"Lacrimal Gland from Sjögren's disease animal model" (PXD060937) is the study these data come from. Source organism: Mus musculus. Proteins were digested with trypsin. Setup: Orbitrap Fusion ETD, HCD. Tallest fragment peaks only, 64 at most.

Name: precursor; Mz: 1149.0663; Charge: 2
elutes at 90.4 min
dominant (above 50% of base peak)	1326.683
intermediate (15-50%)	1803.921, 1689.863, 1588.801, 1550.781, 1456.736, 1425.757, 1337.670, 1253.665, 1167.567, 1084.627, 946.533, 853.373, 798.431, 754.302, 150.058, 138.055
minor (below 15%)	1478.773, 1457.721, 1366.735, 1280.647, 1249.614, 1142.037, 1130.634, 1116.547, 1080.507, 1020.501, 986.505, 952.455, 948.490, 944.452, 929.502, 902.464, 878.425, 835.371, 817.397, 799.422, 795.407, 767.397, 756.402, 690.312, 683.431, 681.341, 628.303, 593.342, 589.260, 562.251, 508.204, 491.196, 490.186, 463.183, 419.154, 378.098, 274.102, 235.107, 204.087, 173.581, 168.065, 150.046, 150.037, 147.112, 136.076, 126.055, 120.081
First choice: SSFATPGVNVGLFC(mmts)STPAVALGR (90%)
Formula: C101H161N27O30S2
Theoretical neutral mass: 2296.1344 Da
Precursor mass error: -7.1 ppm
Bonds covered: 6 of 22
Taxon: Mus musculus
Residues whose order the peaks leave open: S1-T5, P6-V8, N9-V10, C14-R23
Assignments: y13+ 1337.670; y18+ 1803.921; y15+ 1550.781; y11+ 1167.567; y10+ 1020.501; imm F 120.081; y18++ 902.464; y12+ 1280.647
Probable second peptide in the scan: DGTYAVTYVPLTAGMYTLTMK/2 at m/z 1148.57, with y1+ 147.112; b3+ 274.102; b5+ 508.204; y8+ 944.452; y10+ 1116.547; y12+ 1326.683; y14+ 1588.801; y15+ 1689.863